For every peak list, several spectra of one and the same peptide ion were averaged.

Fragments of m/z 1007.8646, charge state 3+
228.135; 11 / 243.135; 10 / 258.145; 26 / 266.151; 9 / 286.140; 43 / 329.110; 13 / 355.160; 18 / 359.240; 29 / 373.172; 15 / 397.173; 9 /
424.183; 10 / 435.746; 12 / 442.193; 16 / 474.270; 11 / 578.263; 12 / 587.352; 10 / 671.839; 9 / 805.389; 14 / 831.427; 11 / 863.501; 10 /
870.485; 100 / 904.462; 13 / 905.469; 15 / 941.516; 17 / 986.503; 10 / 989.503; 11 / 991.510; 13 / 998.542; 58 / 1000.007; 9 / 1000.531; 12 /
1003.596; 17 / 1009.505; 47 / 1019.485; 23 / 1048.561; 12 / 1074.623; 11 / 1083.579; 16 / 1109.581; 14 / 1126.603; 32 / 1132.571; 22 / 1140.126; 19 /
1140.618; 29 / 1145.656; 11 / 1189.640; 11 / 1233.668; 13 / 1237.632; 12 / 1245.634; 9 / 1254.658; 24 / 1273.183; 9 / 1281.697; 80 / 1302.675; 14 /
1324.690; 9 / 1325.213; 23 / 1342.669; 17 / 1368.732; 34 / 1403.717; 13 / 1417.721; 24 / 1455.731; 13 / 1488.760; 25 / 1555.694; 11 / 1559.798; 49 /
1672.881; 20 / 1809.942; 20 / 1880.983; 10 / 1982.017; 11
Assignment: DGLSSPSVLALTAHIAAYQQGAPWLDALR
Assignment confidence: near certain, 99%
Could also be: none in contention
Elemental formula: C136H213N37O41
Monoisotopic mass: 3020.5720 Da
Intensity explained: 66%
Protein match: Protein MalY (malY, P23256)
Residues: 264-292
Protein's organism: Escherichia coli
Residues whose order the peaks leave open: D1-L3, P6-V8, A10-L11, P23-W24, A27-R29
Matched peaks: a3 = 258.15 | b3 = 286.14 | b4-H2O = 355.16 | y3 = 359.24 | b4 = 373.17 | y7++ = 435.75 | b5-H2O = 442.19 | y4 = 474.27 | y5 = 587.35 | y7 = 870.49 | y16++ = 905.47 | y8 = 941.52 | y18++ = 991.51 | y9 = 998.54 | y20++ = 1083.58 | y10-NH3 = 1109.58 | y10 = 1126.60 | y21++ = 1140.13 | y21++ 13C = 1140.62 | y11-NH3 = 1237.63 | y11 = 1254.66 | y24-NH3++ = 1273.18 | y24++ = 1281.70 | y25++ = 1325.21 | y26++ = 1368.73 | y12 = 1417.72 | y13 = 1488.76 | y14 = 1559.80 | y15 = 1672.88 | y16 = 1809.94 | y17 = 1880.98 | y18 = 1982.02

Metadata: Material from Escherichia coli was analysed. Precursors were fragmented using HCD.